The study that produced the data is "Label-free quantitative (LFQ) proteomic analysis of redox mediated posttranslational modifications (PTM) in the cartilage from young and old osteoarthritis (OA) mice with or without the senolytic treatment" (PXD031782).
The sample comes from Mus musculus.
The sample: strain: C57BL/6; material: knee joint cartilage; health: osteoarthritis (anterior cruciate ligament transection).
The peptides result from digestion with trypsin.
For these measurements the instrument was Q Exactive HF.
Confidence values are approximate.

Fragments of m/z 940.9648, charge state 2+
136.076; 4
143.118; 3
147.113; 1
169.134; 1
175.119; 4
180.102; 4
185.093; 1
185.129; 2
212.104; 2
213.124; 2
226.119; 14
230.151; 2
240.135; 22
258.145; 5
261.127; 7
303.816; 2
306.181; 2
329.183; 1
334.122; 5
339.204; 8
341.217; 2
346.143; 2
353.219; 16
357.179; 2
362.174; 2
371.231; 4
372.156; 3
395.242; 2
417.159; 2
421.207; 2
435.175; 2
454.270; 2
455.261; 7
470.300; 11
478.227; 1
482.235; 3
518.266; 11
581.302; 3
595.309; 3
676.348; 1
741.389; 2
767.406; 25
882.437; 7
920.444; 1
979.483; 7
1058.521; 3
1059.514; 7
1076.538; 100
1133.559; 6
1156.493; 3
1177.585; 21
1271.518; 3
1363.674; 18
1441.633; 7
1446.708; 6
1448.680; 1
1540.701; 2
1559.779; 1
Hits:
1. (cam)-VTIM(ox)WTPPDSVVSGYR (0.70)
Neutral mass: 1879.915 Da
Assigned peaks: 175.119 (y1), 482.235 (y4), 581.302 (y5), 767.406 (y7), 882.437 (y8), 979.483 (y9), 1076.538 (y10), 1177.585 (y11), 1363.674 (y12), 258.145 (b2), 371.231 (b3), 518.266 (b4), 1058.521 (y10-H2O), 1059.514 (y10-NH3), 1446.708 (y13-CH4SO), 1559.779 (y14-CH4SO), 240.135 (b2-H2O), 353.219 (b3-H2O), 454.270 (b4-CH4SO), 741.389 (b6-CH4SO), 230.151 (a2), 261.127 (int(IM(ox))), 334.122 (int(M(ox)W)), 362.174 (int(TIM(ox))), 595.309 (int(PPDSVV)), 136.076 (imm Y)